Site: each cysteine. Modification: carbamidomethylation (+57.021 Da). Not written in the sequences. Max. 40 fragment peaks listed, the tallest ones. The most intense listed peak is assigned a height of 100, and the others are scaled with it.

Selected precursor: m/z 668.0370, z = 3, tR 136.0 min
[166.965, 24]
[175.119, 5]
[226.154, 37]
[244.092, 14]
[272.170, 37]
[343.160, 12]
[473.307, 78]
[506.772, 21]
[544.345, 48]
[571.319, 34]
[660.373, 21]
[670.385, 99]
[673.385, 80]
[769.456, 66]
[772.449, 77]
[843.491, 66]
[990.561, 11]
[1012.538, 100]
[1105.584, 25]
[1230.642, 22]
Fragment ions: {"473.307": "y4", "544.345": "y5 +A", "673.385": "y6 +E", "772.449": "y7 +V", "843.491": "y8 +A", "990.561": "y9 +F", "1105.584": "y10 +D", "571.319": "b5", "670.385": "b6 +V", "769.456": "b7 +V", "1012.538": "b9 +QD", "506.772": "b9(2+)", "1230.642": "b11 +FA", "226.154": "int(PK)", "244.092": "int(QD)", "343.160": "int(VQD)"}
Ranking:
  SDRLVVVQDFAVEAPKTK (99%)
Modified residues: none | Molecular formula: C89H148N24O28 | Matched intensity: 90% | Bond coverage: 10 of 17 | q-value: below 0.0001 | Observed mass: 2001.089 Da | Stretches of unproven order: S1-V5, P15-K18

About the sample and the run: The biological material was derived from Pseudomonas putida KT2440. Sample details: strain: PaW85 (KT2440 isogenic); material: whole cells; genotype: rluA deletion; medium: M9 glucose + casamino acids; time: mid-log phase. The sample was digested using trypsin. Instrument: LTQ Orbitrap XL.